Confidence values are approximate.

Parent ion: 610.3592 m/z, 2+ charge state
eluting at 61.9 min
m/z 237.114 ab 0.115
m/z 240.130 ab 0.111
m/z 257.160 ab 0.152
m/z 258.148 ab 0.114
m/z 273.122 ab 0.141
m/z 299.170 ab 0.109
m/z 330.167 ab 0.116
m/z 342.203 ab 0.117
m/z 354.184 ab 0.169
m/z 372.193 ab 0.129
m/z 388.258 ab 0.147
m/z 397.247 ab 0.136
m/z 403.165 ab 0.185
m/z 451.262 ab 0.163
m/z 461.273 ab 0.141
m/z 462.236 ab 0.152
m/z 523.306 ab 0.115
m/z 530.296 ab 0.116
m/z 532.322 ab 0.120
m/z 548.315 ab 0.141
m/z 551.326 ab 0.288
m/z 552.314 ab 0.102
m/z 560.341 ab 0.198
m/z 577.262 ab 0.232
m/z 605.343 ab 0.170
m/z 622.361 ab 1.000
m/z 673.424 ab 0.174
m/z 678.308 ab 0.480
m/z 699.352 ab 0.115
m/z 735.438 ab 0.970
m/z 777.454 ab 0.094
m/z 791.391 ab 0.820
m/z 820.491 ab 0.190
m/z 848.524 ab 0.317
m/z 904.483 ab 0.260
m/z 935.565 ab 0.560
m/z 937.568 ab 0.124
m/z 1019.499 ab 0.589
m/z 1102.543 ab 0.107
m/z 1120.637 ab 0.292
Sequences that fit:
1) VGQSIIAYLQK (0.99)
Molecular formula: C56H94N14O16
Precursor mass error: +5.4 ppm
Explained intensity: 49%
Precursor neutral mass: 1218.704 Da
Interpreted peaks: 257.160 [a3] | 258.148 [y2-NH3] | 273.122 [internal GQS] | 354.184 [b4-H2O] | 372.193 [b4] | 388.258 [y3] | 523.306 [y9-H2O^2] | 532.322 [y9^2] | 551.326 [y4] | 552.314 [y10-NH3^2] | 605.343 [y5-NH3] | 622.361 [y5] | 735.438 [y6] | 848.524 [y7] | 935.565 [y8] | 1120.637 [y10]

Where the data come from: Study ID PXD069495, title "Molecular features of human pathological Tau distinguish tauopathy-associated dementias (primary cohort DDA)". Organism of origin: Homo sapiens. The sample: material: cerebral cortex; clinical group: Alzheimer disease; extract: sarkosyl-insoluble fraction. The proteins had been digested by trypsin. What were the spectra measured on? timsTOF Pro.